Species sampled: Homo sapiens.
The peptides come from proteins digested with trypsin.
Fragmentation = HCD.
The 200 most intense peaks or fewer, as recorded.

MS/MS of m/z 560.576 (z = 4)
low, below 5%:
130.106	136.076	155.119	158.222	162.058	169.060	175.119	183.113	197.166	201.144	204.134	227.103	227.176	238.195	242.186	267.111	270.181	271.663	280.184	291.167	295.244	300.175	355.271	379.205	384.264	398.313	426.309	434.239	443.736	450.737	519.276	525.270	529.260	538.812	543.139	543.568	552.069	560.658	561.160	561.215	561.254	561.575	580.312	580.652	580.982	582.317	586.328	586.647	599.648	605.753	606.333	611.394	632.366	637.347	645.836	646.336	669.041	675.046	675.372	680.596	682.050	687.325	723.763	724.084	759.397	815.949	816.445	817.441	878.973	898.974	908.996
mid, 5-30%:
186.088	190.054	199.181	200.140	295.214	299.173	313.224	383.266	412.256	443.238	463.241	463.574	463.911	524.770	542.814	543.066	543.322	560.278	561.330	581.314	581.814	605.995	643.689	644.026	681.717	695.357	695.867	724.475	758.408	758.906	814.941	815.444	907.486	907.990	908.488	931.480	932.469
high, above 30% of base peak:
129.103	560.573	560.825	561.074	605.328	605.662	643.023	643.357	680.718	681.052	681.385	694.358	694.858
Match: AKLIGQIKPELYQGTGPGGRR (confidence 99%)
Theoretical neutral mass: 2238.2597 Da; Explained intensity: 82%; Backbone bonds with an ion: 15 of 20; Organism: Homo sapiens; Observed mass: 2238.275 Da; Residues the ladder does not order: G14-G16, P17-R20
Interpreted peaks:
681.052	y19+++ iso1
680.718	y19+++
694.358	y13++
681.385	y19+++ iso2
560.825	parent++++ iso1
694.858	y13++ iso1
560.573	parent++++
605.662	y17+++ iso1
605.328	y17+++
643.357	y18+++ iso1
643.023	y18+++
561.074	parent++++ iso2
643.689	y18+++ iso2
200.140	b2
605.995	y17+++ iso2
907.486	y17++
681.717	y19+++ iso3
695.357	y13++ iso2
907.990	y17++ iso1
758.408	y14++
463.241	y13+++
543.066	y20++++ iso1
758.906	y14++ iso1
908.488	y17++ iso2
814.941	y15++
199.181	int. LI-CO
313.224	b3
542.814	y20++++
815.444	y15++ iso1
543.322	y20++++ iso2
581.314	y11++
299.173	int. IGQ
724.475	b7
186.088	int. GQ
524.770	y10++
581.814	y11++ iso1
644.026	y18+++ iso3
295.214	b3-H2O
443.238	y9++
412.256	int. LIGQ
463.911	y13+++ iso2
463.574	y13+++ iso1
227.176	int. LI
606.333	y17+++ iso3
136.076	imm Y
525.270	y10++ iso1
645.836	y12++
611.394	b6
398.313	a4
815.949	y15++ iso2
426.309	b4
543.568	y20++++ iso3
175.119	y1
242.186	int. KL
300.175	int. IGQ iso1
379.205	y8++
816.445	y15++ iso3
898.974	y17-NH3++
183.113	b2-NH3
355.271	int. KLI
582.317	y11++ iso2
586.328	y16+++
227.103	int. PE
443.736	y9++ iso1
908.996	y17++ iso3
878.973	y16++
201.144	b2 iso1
434.239	y9-H2O++
271.663	y5++